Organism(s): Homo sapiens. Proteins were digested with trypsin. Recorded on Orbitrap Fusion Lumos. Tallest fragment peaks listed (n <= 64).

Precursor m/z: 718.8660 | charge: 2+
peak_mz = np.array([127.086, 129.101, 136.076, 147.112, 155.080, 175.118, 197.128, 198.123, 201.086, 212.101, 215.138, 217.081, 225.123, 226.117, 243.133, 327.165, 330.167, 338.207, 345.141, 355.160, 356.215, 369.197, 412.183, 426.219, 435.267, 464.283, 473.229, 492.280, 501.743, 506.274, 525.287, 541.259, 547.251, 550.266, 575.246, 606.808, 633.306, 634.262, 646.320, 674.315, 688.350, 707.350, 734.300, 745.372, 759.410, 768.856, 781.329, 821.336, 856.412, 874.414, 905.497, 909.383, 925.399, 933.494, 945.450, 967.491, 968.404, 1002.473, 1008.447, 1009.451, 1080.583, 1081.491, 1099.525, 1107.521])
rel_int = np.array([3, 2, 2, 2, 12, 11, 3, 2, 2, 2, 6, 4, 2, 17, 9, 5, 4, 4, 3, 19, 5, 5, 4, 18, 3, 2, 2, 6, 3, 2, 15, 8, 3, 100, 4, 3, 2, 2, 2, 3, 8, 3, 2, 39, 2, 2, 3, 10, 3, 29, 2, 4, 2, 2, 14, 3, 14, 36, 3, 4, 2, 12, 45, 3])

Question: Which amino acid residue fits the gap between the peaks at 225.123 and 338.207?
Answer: gap=113.084; residue=leucine or isoleucine (L/I); residue mass=113.084

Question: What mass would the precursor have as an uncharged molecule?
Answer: 1435.717 Da, calculated as (m/z − 1.00728) × 2.

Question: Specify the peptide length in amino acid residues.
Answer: It has 14 residues.

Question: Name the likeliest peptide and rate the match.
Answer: {"(pyro)-QLLPGAEGYVGGHR": 0.99}

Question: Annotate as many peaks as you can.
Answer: 127.086 is int. PG-CO, 136.076 is imm. Y, 155.080 is int. PG, 175.118 is y1, 197.128 is a2, 201.086 is int. AE, 225.123 is b2, 226.117 is int. PGA, 338.207 is b3, 355.160 is int. PGAE, 369.197 is y3, 412.183 is int. PGAEG, 426.219 is y4, 464.283 is a5, 473.229 is y9²⁺, 492.280 is b5, 501.743 is y10²⁺, 525.287 is y5, 541.259 is y11-H2O²⁺, 550.266 is y11²⁺, 575.246 is int. PGAEGY, 606.808 is y12²⁺, 688.350 is y6, 745.372 is y7, 856.412 is y8-H2O, 874.414 is y8, 945.450 is y9, 1002.473 is y10, 1099.525 is y11